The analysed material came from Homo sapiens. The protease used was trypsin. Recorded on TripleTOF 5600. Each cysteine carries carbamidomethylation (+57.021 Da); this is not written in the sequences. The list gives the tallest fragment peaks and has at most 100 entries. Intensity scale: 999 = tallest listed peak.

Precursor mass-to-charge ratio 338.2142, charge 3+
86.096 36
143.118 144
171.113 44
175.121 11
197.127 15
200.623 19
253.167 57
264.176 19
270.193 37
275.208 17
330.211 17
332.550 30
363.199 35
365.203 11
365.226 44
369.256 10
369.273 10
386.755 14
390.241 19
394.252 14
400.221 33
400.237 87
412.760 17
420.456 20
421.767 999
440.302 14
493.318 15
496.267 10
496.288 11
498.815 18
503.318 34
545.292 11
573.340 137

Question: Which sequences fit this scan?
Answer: {"GILRPLSTR": "99%"}

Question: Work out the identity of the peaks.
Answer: 86.096: immonium L/I, 143.118: a2, 171.113: b2, 175.121: y1, 270.193: int LR, 363.199: y3, 365.226: y6^2, 412.760: y7-H2O^2, 421.767: y7^2, 440.302: b4, 573.340: y5

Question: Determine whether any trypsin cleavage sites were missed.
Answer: None present.

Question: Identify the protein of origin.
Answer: Nucleolar complex protein 2 homolog (NOC2L, Q9Y3T9), residues 685 to 693.